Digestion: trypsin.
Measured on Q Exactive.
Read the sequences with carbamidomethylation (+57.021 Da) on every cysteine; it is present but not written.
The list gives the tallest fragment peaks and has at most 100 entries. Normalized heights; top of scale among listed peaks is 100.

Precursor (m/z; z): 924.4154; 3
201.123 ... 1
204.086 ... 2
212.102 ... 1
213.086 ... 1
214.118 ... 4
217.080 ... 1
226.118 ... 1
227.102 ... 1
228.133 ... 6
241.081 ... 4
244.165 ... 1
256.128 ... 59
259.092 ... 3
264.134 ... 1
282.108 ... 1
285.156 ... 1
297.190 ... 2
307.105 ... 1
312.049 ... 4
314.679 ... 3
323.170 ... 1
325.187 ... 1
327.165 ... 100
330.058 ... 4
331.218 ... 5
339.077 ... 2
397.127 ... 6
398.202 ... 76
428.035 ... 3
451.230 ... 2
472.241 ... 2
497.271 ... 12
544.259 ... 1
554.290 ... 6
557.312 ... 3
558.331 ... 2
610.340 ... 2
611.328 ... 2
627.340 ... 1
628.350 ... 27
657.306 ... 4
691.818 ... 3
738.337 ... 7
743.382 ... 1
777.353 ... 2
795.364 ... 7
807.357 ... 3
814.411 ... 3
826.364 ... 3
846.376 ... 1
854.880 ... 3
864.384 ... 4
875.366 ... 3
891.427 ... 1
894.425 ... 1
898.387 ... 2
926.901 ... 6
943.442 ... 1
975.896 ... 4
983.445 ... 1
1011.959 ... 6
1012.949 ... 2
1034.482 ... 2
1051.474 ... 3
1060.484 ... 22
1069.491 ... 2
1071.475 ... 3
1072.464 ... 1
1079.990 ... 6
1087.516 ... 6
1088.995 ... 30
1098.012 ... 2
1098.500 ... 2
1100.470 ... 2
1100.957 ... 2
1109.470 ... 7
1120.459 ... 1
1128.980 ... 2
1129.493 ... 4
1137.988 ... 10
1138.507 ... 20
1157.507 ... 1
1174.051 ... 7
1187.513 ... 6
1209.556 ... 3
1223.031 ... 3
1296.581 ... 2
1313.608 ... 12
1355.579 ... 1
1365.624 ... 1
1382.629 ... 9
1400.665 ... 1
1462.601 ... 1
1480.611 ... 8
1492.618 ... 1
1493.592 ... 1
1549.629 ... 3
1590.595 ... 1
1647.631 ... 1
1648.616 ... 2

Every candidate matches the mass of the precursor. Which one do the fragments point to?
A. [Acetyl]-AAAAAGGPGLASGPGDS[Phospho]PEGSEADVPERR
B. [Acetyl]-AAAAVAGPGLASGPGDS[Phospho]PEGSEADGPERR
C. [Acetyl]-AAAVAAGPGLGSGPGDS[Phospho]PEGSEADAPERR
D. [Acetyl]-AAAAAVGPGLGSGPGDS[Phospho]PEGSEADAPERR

[Acetyl]-AAAAAVGPGLGSGPGDS[Phospho]PEGSEADAPERR, labeled D. Matched ions (b and y): 7 for A, 10 for B, 20 for C and 23 for D.

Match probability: 99%
Fragment matches:
- 212.102: int GPG
- 214.118: int AAA
- 217.080: int SE
- 227.102: int PE
- 228.133: a3
- 256.128: b3
- 285.156: int AAAA
- 314.679: y5(2+)
- 325.187: int AVGP
- 327.165: b4
- 331.218: y2
- 398.202: b5
- 497.271: b6
- 544.259: y10(2+)
- 554.290: b7
- 557.312: y4
- 610.340: y5-H2O
- 611.328: y5-NH3
- 628.350: y5
- 657.306: y12(2+)
- 691.818: y13-H3PO4(2+)
- 743.382: y6
- 814.411: y7
- 826.364: y16-H3PO4(2+)
- 854.880: y17-H3PO4(2+)
- 875.366: y16(2+)
- 898.387: y18-H3PO4(2+)
- 926.901: y19-H3PO4(2+)
- 943.442: y8
- 975.896: y19(2+)
- 983.445: y20-H3PO4(2+)
- 1011.959: y21-H3PO4(2+)
- 1060.484: y22-H3PO4(2+)
- 1069.491: y10-H2O
- 1087.516: y10
- 1088.995: y23-H3PO4(2+)
- 1100.470: y22-H2O(2+)
- 1100.957: y22-NH3(2+)
- 1109.470: y22(2+)
- 1128.980: y23-H2O(2+)
- 1137.988: y23(2+)
- 1174.051: y25-H3PO4(2+)
- 1187.513: y24(2+)
- 1209.556: y26-H3PO4(2+)
- 1223.031: y25(2+)
- 1296.581: y12-NH3
- 1313.608: y12
- 1382.629: y13-H3PO4
- 1462.601: y13-H2O
- 1480.611: y13